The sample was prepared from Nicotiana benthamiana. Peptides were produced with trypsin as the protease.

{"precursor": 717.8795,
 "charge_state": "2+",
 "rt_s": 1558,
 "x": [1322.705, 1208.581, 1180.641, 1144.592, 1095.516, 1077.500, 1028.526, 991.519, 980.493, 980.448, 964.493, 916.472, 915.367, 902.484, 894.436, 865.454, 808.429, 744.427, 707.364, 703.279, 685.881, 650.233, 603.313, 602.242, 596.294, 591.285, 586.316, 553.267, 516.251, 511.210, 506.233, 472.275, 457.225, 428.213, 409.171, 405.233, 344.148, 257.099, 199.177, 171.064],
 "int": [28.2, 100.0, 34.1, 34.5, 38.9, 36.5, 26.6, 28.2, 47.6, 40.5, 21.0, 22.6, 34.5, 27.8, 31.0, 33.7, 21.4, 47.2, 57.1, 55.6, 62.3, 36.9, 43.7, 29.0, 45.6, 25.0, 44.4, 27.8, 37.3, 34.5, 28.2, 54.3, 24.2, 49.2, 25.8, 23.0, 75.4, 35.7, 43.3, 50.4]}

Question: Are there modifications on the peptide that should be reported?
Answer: Yes. Mods: oxidation on M12.

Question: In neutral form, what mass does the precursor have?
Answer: 1433.744 Da [(m/z − 1.00728) × 2].

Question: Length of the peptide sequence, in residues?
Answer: It contains 13 residues.

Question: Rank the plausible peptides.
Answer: ILLDDGTSNVLM(ox)K (confidence 99%)

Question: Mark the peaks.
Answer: 707.36 -> y6, 808.43 -> y7 +T, 865.45 -> y8 +G, 1095.52 -> y10 +DD, 1208.58 -> y11 +L, 1028.53 -> b10, 603.31 -> y5-17, 744.43 -> y7-64, 916.47 -> y9-64, 1077.50 -> y10-18, 1144.59 -> y11-64, 199.18 -> a2, 685.88 -> prec-64(2+), 344.15 -> int. LDD

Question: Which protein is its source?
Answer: Uncharacterized protein LOC104245396 (LOC104245396, A0A1U7YKE8, Nicotiana sylvestris), residues 577 to 589; the same sequence is also encoded elsewhere (other genes: 5).

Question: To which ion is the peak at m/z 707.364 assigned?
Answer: m/z 707.364 represents y6, namely the last 6 residues (SNVLMK), charge 1+.

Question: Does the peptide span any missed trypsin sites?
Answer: Zero.

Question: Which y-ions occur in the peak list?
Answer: y6, y7, y8, y10 and y11.